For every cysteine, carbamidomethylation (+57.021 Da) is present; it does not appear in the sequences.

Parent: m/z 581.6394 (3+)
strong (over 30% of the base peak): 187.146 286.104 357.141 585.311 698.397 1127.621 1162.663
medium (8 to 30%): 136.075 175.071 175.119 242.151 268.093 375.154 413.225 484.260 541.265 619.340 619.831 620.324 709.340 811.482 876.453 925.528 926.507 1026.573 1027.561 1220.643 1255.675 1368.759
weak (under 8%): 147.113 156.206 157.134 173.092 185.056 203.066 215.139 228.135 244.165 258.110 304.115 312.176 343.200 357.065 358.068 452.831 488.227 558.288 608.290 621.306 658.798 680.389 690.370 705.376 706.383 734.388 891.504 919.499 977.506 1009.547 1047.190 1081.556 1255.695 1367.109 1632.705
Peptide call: DSTALQTTNLLTATHR
Est. probability: 99%
PTMs: none
Backbone bonds with an ion: 14 of 15
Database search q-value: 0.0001
Observed mass: 1741.896 Da
Order not fixed by the main ion series: D1-S2
Marked peaks: 175.119 -> y1 +R, 312.176 -> y2 +H, 413.225 -> y3 +T, 484.260 -> y4 +A, 585.311 -> y5 +T, 698.397 -> y6 +L, 811.482 -> y7 +L, 925.528 -> y8 +N, 1026.573 -> y9 +T, 1127.621 -> y10 +T, 1255.675 -> y11 +Q, 1368.759 -> y12 +L, 203.066 -> b2 +DS, 304.115 -> b3 +T, 375.154 -> b4 +A, 680.389 -> y6-H2O, 1009.547 -> y9-NH3, 619.340 -> y11-H2O++, 619.831 -> y11-NH3++, 185.056 -> b2-H2O, 286.104 -> b3-H2O, 357.141 -> b4-H2O, 175.071 -> a2, 173.092 -> internal TA, 187.146 -> internal LT-CO, 215.139 -> internal LT, 228.135 -> internal NL, 242.151 -> internal LQ, 343.200 -> internal LQT

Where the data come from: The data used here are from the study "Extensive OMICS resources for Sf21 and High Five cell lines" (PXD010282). The study's record names Spodoptera frugiperda and Trichoplusia ni. Sample details: strain: High Five; material: cells; extract: tryptic peptides, high pH reversed-phase prefractionated; method: MaxQuant Andromeda peak list, HCD FTMS. Digestion was done with trypsin. Note that fragments of known charge are reported as if singly charged.